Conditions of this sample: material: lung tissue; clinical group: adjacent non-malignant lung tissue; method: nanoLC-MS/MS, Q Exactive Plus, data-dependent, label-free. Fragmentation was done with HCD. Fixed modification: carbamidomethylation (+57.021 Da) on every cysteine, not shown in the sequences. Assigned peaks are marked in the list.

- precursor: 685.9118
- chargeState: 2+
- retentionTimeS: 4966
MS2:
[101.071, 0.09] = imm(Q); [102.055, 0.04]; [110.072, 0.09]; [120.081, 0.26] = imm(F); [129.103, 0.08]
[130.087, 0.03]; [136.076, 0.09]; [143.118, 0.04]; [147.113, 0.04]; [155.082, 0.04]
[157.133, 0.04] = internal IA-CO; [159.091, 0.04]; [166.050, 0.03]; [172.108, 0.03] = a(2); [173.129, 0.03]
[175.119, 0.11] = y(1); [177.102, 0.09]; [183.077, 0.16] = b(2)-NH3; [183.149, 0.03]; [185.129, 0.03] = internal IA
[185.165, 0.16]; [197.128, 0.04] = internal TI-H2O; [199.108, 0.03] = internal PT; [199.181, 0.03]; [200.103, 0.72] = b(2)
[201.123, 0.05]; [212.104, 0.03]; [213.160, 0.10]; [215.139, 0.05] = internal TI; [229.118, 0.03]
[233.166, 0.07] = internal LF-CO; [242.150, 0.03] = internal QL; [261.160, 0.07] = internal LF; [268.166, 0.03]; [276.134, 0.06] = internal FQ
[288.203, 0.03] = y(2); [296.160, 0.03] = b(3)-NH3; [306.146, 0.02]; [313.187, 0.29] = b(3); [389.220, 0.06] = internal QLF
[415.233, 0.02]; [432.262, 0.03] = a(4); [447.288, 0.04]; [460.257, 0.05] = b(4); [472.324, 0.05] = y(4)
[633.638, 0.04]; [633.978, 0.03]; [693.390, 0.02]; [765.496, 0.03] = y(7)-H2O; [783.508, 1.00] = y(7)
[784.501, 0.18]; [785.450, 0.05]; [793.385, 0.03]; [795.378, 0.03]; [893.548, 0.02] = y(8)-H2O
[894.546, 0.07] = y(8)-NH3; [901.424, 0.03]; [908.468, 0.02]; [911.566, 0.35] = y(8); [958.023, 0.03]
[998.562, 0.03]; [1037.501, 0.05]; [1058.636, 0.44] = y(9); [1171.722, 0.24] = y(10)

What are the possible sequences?
  AQLFQPTIALLR	0.99